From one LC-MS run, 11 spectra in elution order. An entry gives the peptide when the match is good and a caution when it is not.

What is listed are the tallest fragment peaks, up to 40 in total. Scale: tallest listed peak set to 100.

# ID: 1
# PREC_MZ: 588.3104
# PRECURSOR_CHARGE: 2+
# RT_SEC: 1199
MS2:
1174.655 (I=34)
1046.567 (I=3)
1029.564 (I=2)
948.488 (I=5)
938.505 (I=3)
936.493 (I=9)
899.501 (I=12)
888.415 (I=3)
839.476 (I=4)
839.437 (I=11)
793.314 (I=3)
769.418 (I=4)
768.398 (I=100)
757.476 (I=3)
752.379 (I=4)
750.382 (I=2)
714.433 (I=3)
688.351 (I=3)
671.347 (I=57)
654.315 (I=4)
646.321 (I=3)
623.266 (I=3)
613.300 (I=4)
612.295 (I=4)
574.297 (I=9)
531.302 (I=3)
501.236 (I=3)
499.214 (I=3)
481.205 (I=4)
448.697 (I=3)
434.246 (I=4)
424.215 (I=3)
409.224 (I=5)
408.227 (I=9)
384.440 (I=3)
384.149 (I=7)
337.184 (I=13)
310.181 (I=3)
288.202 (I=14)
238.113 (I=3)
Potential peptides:
#1 [-17.0265]-QKPAPPGNDIR, high, 99%
Calculated monoisotopic mass: 1174.6095 Da; Precursor error: -2.7 ppm; Intensity explained: 66%; Cleavages seen: 6 of 10; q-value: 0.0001
Peak annotations:
  288.20 y2
  574.30 y5
  671.35 y6
  768.40 y7
  839.44 y8
  936.49 y9
  337.18 b3
  408.23 b4
  888.42 b9
  654.32 y6-17
  750.38 y7-18
  1046.57 y10-18
  384.15 internal PGND
  481.21 internal PPGND

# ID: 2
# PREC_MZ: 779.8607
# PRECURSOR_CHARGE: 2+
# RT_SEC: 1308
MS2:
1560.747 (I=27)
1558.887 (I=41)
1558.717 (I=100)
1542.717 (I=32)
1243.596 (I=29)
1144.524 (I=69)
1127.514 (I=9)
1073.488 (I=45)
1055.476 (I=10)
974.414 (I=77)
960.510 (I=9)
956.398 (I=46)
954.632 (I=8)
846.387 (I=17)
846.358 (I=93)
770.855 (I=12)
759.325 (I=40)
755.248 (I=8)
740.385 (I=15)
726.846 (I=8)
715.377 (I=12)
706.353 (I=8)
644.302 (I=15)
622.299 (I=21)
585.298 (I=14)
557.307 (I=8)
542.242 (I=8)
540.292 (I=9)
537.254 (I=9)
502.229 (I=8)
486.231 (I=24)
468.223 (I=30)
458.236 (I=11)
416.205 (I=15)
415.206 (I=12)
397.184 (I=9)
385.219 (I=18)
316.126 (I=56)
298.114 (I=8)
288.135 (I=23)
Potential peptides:
#1 EWVAVQSDSGDHTK, high, 99%
Calculated monoisotopic mass: 1557.7059 Da; Precursor error: +0.6 ppm; Intensity explained: 77%; Cleavages seen: 8 of 13; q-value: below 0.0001
Peak annotations:
  385.22 y3
  644.30 y6
  759.33 y7
  846.36 y8
  974.41 y9
  1073.49 y10
  537.25 y10^2
  1144.52 y11
  1243.60 y12
  622.30 y12^2
  316.13 b2
  486.23 b4
  585.30 b5
  956.40 y9-18
  1055.48 y10-18
  1127.51 y11-17
  298.11 b2-18
  397.18 b3-18
  468.22 b4-18
  288.14 a2
  458.24 a4
  557.31 a5
  770.86 prec-18^2
  1558.72 prec

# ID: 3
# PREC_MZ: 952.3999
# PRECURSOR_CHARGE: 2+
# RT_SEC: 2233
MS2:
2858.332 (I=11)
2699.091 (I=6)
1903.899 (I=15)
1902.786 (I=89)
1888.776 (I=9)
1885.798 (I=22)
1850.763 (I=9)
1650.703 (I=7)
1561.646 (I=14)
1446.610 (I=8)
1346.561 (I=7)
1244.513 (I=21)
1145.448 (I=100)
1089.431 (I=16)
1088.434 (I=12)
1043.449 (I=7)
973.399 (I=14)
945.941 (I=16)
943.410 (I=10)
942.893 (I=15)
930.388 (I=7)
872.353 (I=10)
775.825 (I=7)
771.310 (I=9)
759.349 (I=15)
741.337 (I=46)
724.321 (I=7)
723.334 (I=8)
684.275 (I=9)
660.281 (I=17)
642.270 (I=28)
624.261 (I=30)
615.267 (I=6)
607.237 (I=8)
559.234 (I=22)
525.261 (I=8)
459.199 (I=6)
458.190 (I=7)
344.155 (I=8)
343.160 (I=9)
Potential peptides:
#1 DQVDTTVGDTTSC[+57.0215]AYDR, high, 99%
Calculated monoisotopic mass: 1902.7902 Da; Precursor error: -2.6 ppm; Intensity explained: 50%; Cleavages seen: 10 of 16; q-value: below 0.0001
Peak annotations:
  684.28 y5
  771.31 y6
  872.35 y7
  973.40 y8
  1088.43 y9
  1145.45 y10
  1244.51 y11
  1446.61 y13
  1561.65 y14
  343.16 b3
  458.19 b4
  559.23 b5
  660.28 b6
  759.35 b7
  642.27 b6-18
  741.34 b7-18

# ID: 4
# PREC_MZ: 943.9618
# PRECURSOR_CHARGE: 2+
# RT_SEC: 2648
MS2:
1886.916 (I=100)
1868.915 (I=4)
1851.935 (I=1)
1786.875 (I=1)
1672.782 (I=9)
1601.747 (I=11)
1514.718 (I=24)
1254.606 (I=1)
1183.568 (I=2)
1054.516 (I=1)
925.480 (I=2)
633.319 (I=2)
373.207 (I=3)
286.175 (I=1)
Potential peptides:
#1 TLASPYAEEYKEQMVK, fairly high, 90%
Calculated monoisotopic mass: 1885.9132 Da; Precursor error: -2.2 ppm; Intensity explained: 96%; Cleavages seen: 7 of 15; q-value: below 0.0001
Peak annotations:
  925.48 y7
  1054.52 y8
  1183.57 y9
  1254.61 y10
  1514.72 y12
  1601.75 y13
  1672.78 y14
  286.18 b3
  373.21 b4
  633.32 b6
  1886.92 prec

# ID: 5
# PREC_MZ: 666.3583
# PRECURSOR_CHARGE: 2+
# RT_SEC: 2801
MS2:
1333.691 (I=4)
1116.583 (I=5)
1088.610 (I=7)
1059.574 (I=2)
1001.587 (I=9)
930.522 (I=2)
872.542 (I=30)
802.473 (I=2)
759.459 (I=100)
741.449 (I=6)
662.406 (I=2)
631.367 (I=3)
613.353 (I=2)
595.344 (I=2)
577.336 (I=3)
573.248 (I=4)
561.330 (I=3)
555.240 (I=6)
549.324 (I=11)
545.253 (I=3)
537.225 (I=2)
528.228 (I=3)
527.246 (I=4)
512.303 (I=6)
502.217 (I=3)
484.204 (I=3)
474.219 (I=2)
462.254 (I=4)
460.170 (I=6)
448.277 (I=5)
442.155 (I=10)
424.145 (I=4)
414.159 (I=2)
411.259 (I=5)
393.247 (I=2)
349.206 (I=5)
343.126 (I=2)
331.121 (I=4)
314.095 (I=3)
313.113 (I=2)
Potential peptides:
#1 AGDSELPITVTTK, high, 99%
Calculated monoisotopic mass: 1330.6980 Da; Precursor error: +3.0 ppm; Intensity explained: 79%; Cleavages seen: 8 of 12; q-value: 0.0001
Peak annotations:
  349.21 y3
  448.28 y4
  549.32 y5
  662.41 y6
  759.46 y7
  872.54 y8
  1001.59 y9
  1088.61 y10
  331.12 b4
  460.17 b5
  573.25 b6
  741.45 y7-18
  313.11 b4-18
  442.16 b5-18
  555.24 b6-18
  545.25 a6
  411.26 internal PITV
  512.30 internal PITVT
  613.35 internal PITVTT

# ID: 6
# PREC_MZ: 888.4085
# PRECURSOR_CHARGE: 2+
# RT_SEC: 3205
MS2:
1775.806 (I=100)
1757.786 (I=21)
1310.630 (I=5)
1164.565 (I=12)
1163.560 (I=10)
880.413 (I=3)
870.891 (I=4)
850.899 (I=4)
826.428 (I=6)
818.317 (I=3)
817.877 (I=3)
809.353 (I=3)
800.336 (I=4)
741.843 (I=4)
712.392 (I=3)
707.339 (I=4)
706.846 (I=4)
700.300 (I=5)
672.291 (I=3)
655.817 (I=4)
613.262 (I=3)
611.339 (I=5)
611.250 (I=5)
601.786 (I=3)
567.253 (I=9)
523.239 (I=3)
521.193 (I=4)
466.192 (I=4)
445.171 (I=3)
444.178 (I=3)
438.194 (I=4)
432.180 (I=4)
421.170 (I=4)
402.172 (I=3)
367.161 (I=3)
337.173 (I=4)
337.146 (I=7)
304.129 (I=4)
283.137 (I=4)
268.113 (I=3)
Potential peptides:
#1 GSGYTFSSYNTHWIR, fairly high, 90%
Calculated monoisotopic mass: 1774.8063 Da; Precursor error: -2.2 ppm; Intensity explained: 56%; Cleavages seen: 6 of 14; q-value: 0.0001
Peak annotations:
  611.34 y4
  712.39 y5
  826.43 y6
  1163.56 y9
  1310.63 y10
  655.82 y10^2
  466.19 b5
  613.26 b6
  700.30 b7
  850.90 y14-18^2
  1775.81 prec
  1164.57 y9+i

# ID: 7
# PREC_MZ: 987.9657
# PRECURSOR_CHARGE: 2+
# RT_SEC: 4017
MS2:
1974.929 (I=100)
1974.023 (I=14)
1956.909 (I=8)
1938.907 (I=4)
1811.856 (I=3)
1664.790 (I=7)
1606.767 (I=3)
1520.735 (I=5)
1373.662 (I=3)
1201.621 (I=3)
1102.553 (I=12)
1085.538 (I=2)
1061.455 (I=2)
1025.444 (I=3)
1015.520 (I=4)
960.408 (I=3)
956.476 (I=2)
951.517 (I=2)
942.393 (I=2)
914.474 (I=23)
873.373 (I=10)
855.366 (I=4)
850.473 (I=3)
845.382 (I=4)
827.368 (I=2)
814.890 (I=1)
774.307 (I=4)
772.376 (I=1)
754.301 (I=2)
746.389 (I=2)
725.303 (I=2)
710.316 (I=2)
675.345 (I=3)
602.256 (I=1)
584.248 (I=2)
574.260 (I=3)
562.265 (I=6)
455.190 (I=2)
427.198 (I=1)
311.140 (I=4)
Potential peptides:
#1 YFGSFGDVSTPAAIM[+15.9949]GNPK, high, 99%
Calculated monoisotopic mass: 1973.9193 Da; Precursor error: -1.2 ppm; Intensity explained: 82%; Cleavages seen: 11 of 18; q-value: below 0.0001
Peak annotations:
  562.27 y5
  675.35 y6
  746.39 y7
  914.47 y9
  1015.52 y10
  1102.55 y11
  1201.62 y12
  1373.66 y14
  1520.74 y15
  1664.79 y17
  1811.86 y18
  311.14 b2
  455.19 b4
  602.26 b5
  774.31 b7
  873.37 b8
  960.41 b9
  1061.46 b10
  850.47 y9-64
  951.52 y10-64
  584.25 b5-18
  855.37 b8-18
  942.39 b9-18
  427.20 a4
  845.38 a8
  1974.93 prec

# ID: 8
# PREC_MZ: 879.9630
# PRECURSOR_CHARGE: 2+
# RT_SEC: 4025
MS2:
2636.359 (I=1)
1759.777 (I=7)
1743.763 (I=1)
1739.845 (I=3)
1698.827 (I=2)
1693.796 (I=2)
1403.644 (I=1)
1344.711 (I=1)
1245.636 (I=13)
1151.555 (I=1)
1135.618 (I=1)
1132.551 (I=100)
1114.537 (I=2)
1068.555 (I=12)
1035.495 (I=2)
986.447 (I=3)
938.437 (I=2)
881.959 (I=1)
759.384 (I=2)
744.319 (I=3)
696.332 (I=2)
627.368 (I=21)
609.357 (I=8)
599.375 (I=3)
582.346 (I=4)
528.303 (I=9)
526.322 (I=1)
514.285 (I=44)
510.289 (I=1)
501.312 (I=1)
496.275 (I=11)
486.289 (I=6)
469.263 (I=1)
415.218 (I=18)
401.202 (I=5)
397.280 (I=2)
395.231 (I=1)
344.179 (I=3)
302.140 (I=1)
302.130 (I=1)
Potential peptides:
#1 LTEAVIPPSM[+15.9949]SLDELK, fairly high, 90%
Calculated monoisotopic mass: 1757.9121 Da; Precursor error: -0.4 ppm; Intensity explained: 83%; Cleavages seen: 6 of 15; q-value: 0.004
Peak annotations:
  938.44 y8
  1035.50 y9
  1132.55 y10
  1245.64 y11
  1344.71 y12
  344.18 b3
  415.22 b4
  514.29 b5
  627.37 b6
  1068.56 y10-64
  1114.54 y10-18
  496.28 b5-18
  609.36 b6-18
  486.29 a5
  599.38 a6
  302.13 internal TEA
  401.20 internal TEAV

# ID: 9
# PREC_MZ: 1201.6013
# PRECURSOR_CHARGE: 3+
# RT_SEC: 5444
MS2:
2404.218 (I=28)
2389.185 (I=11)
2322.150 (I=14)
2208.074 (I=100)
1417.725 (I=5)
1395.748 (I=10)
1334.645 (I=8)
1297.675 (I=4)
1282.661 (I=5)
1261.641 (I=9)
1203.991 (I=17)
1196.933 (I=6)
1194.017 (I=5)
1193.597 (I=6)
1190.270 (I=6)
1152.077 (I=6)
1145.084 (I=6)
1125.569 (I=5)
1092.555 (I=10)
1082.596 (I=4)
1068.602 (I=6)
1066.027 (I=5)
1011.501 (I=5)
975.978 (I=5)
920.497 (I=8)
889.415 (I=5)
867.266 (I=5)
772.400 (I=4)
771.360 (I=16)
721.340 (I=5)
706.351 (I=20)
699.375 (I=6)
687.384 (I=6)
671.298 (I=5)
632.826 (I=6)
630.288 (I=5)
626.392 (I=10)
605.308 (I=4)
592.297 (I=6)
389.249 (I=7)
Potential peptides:
#1 LDVGNNSAPTLTVLPPSSEELSSTTTATLTC[+57.0215]LANK, low, 60%
Peak annotations:
  605.31 y5
  706.35 y6
  920.50 y8
  1092.56 y10
  1193.60 y11
  2208.07 y21
  1125.57 y33^3
  771.36 b8
  1282.66 b13
  1395.75 b14
  1152.08 y22-18^2

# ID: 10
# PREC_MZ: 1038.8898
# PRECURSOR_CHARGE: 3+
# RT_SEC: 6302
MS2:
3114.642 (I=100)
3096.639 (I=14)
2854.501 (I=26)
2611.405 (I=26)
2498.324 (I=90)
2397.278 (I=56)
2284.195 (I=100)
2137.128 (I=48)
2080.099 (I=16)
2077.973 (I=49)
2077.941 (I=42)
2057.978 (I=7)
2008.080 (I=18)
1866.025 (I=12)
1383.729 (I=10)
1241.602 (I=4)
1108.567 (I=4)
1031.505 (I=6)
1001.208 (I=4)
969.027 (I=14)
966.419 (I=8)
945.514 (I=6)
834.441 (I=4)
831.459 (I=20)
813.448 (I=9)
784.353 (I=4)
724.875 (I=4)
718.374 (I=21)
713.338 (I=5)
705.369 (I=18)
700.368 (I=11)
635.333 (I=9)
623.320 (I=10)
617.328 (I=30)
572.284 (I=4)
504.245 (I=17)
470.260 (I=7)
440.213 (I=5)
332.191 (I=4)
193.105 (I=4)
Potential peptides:
#1 FLAGDITIFEAAQALVAAVHMVAADLETVK, fairly high, 90%
Calculated monoisotopic mass: 3113.6471 Da; Precursor error: +0.1 ppm; Intensity explained: 72%; Cleavages seen: 11 of 29; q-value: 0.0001
Peak annotations:
  945.51 y9
  1383.73 y13
  1866.03 y18
  969.03 y19^2
  2008.08 y20
  2137.13 y21
  2284.20 y22
  2397.28 y23
  2498.32 y24
  2611.41 y25
  2854.50 y28
  504.25 b5
  617.33 b6
  718.37 b7
  831.46 b8
  700.37 b7-18
  813.45 b8-18
  3114.64 prec

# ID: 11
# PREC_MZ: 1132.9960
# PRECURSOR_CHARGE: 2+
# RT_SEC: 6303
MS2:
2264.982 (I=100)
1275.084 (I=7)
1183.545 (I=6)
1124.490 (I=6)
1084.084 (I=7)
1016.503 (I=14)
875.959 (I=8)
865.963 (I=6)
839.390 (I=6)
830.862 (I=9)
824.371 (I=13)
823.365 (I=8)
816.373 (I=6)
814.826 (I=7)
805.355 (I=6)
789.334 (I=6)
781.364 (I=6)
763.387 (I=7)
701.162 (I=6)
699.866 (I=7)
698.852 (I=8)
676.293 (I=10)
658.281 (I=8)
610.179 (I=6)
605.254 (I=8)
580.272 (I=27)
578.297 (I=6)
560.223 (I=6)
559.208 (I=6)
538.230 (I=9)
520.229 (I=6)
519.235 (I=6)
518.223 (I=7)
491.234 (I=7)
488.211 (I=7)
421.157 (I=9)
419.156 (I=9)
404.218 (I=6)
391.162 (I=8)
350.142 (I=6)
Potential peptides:
#1 DM[+15.9949]GVVSAFGDSADFSAISEDTK, fairly high, 90%
Calculated monoisotopic mass: 2263.9791 Da; Precursor error: -0.7 ppm; Intensity explained: 48%; Cleavages seen: 7 of 21; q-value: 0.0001
Peak annotations:
  763.39 y7
  1183.55 y11
  830.86 y16^2
  419.16 b4
  518.22 b5
  605.25 b6
  676.29 b7
  823.37 b8
  658.28 b7-18
  805.36 b8-18
  391.16 a4
  1124.49 prec-17^2
  2264.98 prec

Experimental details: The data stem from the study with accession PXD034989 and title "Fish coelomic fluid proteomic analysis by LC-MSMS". The study characterises the proteome of rainbow trout coelomic fluid and looks for proteins that explain why salmonid eggs stay viable after ovulation. Coelomic fluid from three salmonid species was compared with ovarian fluid from non-salmonid fishes. Rainbow trout coelomic fluid was also fractionated by gel filtration and anion exchange, and the fractions that preserved egg viability were analysed. The peptides result from digestion with trypsin. Acquisition instrument: timsTOF Pro.